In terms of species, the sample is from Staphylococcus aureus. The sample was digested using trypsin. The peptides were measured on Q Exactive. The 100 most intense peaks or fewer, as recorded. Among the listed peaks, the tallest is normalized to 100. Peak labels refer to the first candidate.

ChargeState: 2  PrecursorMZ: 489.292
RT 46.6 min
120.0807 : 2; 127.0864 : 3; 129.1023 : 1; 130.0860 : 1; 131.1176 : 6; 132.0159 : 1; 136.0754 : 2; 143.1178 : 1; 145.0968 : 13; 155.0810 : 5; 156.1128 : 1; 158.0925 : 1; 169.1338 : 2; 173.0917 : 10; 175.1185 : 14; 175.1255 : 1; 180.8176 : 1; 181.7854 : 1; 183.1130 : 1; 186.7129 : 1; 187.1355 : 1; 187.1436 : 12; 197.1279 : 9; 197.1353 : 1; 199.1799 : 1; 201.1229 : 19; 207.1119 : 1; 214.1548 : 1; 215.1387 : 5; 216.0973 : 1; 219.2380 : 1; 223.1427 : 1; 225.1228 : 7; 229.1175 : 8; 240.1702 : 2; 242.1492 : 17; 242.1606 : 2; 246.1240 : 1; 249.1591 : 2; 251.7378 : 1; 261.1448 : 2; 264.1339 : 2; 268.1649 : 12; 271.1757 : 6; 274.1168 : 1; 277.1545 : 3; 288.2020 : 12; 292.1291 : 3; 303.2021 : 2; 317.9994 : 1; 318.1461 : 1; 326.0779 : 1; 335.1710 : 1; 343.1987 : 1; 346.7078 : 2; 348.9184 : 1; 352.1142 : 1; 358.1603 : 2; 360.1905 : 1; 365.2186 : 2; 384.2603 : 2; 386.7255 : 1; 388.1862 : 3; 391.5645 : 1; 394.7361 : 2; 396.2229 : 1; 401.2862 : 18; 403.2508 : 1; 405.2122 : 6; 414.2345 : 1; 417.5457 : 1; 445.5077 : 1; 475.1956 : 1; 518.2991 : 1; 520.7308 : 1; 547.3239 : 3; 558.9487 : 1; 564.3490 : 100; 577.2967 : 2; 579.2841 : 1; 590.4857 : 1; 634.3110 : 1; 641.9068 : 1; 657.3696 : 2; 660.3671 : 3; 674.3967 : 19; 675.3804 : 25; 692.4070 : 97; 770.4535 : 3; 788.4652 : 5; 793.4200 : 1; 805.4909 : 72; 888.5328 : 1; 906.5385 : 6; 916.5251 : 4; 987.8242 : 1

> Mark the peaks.
y1 +R 175.1185, y2 +I 288.2020, y3 +I 401.2862, y4 +Y 564.3490, y5 +Q 692.4070, y5++ 346.7078, y6 +L 805.4909, y6++ 403.2508, y7 +T 906.5385, b2 +AT 173.0917, b4 +LQ 414.2345, b5 +Y 577.2967, y1-NH3 158.0925, y2-NH3 271.1757, y3-NH3 384.2603, y4-NH3 547.3239, y5-NH3 675.3804, y6-NH3 788.4652, y6-NH3++ 394.7361, y7-H2O 888.5328, b2-H2O 155.0810, b3-H2O 268.1649, b4-H2O 396.2229, a2 145.0968, int TL-CO 187.1436, int TL-H2O 197.1279, int LQ-CO 214.1548, int TL 215.1387, int LQ 242.1492, int YI-CO 249.1591, int QY-CO 264.1339, int YI 277.1545, int QY 292.1291, int TLQ 343.1987, int LQY 405.2122, int LQYI 518.2991, Y immonium 136.0754

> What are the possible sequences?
{"ATLQYIIR": "99%"}

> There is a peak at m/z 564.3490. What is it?
What appears at m/z 564.3490 is y4, namely the last 4 residues (YIIR), charge 1+.

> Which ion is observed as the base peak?
The peak at m/z 564.3490 is the ion y4, which here means the last 4 residues (YIIR), charge 1+.

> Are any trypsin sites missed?
No, none.